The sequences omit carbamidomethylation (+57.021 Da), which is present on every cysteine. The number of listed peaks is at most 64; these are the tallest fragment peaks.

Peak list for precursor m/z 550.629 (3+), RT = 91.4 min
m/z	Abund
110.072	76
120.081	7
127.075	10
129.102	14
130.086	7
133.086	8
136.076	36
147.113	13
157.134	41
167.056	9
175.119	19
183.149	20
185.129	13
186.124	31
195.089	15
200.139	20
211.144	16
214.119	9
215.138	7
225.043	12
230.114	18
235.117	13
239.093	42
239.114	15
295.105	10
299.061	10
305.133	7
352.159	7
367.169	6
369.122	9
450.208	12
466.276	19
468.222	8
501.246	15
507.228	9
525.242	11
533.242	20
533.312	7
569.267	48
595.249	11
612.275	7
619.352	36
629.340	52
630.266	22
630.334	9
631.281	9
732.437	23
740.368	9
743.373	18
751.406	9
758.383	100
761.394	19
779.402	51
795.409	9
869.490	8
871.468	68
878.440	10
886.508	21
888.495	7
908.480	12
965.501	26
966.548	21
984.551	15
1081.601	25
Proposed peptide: HTQTTPLIEYYRK
Confidence: 99%
Order taken from the database: H1-T2, Y11-R12
Labelled peaks: 110.07 (H immonium); 129.10 (y1-H2O); 130.09 (y1-NH3); 136.08 (Y immonium); 147.11 (y1); 183.15 (int PL-CO); 211.14 (int PL); 230.11 (int TQ); 239.11 (b2); 367.17 (b3); 450.21 (b4-H2O); 466.28 (y3); 468.22 (b4); 569.27 (b5); 612.28 (int EYYR); 629.34 (y4); 740.37 (y5-H2O); 743.37 (b12-H2O²⁺); 751.41 (a7); 758.38 (y5); 761.39 (b7-H2O); 779.40 (b7); 871.47 (y6); 966.55 (y7-H2O); 984.55 (y7); 1081.60 (y8)

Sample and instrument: Source organism: Homo sapiens. The sample: strain: HEK293T; material: cells; method: Q Exactive, data-dependent MS/MS. Peptides were fragmented with HCD.